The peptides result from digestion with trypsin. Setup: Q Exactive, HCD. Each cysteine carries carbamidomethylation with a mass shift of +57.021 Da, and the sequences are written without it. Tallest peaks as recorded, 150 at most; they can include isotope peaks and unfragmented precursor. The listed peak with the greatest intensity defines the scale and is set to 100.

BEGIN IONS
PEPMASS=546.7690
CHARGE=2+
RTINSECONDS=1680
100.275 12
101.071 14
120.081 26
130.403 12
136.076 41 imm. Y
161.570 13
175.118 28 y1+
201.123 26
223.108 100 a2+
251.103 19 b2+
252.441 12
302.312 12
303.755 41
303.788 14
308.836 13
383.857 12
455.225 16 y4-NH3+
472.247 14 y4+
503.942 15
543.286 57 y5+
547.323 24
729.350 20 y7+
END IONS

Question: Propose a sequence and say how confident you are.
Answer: SYIADAPAER (firm, 99%)

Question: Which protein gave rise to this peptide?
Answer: Uncharacterized protein, isoform D (Dmel\CG18135, Q86BI9), residues 464 to 473 (not unique: other genes encoding it, 3).

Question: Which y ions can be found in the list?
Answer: y1, y4, y5 and y7.